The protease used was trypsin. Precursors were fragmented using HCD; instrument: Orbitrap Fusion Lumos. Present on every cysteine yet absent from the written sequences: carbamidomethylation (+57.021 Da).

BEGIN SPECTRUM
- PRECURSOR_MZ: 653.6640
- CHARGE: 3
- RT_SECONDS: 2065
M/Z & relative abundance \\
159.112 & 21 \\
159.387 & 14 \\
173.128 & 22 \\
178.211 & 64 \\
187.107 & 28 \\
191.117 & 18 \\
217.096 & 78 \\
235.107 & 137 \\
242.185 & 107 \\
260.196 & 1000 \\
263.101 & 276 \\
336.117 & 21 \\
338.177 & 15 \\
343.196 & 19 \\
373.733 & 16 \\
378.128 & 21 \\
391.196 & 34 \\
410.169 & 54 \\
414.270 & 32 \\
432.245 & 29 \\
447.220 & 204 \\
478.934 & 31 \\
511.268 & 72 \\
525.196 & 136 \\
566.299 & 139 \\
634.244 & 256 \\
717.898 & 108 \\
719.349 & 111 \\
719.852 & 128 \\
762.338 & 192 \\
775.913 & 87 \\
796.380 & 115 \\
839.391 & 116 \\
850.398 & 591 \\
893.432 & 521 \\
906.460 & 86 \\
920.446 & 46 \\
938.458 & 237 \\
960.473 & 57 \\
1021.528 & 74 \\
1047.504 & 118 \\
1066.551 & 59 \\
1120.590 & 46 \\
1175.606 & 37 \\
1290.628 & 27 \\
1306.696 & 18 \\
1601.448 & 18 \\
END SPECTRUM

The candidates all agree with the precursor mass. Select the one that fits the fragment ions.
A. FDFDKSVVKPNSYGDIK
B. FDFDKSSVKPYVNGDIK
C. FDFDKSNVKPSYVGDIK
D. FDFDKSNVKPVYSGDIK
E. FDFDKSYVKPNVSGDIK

Best fit: A
Count the b and y ions that match: 18 for A, 9 for B, 9 for C, 9 for D and 9 for E.

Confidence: 99%
Labelled peaks: 159.112 -> internal SV-CO, 187.107 -> internal SV, 235.107 -> a2, 242.185 -> y2-H2O, 260.196 -> y2, 263.101 -> b2, 336.117 -> internal YGD, 378.128 -> internal DFD, 391.196 -> internal FDK, 410.169 -> b3, 414.270 -> internal KSVV, 432.245 -> y4, 447.220 -> y8++, 511.268 -> y9++, 525.196 -> b4, 566.299 -> y15+++, 634.244 -> internal PNSYGD, 717.898 -> y13++, 796.380 -> y7, 839.391 -> b7, 850.398 -> b15++, 893.432 -> y8, 906.460 -> y16++, 920.446 -> b8-H2O, 938.458 -> b8, 1021.528 -> y9, 1066.551 -> b9, 1120.590 -> y10, 1306.696 -> y12